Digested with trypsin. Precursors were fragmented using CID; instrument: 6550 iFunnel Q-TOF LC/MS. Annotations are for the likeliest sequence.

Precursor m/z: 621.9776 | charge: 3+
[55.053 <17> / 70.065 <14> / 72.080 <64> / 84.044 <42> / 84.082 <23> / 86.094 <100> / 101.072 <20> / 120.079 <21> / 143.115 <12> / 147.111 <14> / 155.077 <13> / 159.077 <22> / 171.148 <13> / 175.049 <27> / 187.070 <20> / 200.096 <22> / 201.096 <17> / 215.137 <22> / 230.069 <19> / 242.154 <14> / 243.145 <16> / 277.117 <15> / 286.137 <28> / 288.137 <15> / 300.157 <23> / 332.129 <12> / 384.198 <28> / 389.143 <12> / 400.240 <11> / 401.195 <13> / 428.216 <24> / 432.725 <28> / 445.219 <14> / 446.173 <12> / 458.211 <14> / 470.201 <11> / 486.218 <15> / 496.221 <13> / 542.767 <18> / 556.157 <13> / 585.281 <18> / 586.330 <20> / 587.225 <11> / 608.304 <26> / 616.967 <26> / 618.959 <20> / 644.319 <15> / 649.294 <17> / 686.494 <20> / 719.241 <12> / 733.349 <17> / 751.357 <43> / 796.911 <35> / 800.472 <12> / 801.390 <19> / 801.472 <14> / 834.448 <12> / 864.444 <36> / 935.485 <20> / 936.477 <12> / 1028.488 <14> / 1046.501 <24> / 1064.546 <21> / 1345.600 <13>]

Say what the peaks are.
y1 +K	147.111
y6	751.357
y7 +L	864.444
y7(2+)	432.725
y8 +A	935.485
b2 +AD	187.070
b3 +V	286.137
b5 +AE	486.218
b6 +V	585.281
b8 +CI	801.390
y6-H2O	733.349
y9-NH3	1046.501
a2	159.077
immonium V	72.080
immonium E-H2O	84.044
immonium K-NH3	84.082
immonium L/I	86.094
immonium F	120.079

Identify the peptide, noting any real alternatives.
ADVAEVCIQALQFEEAK 0.99

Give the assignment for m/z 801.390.
The annotation at m/z 801.390 is b8, which stands for the first 8 residues (ADVAEVCI), charge 1+.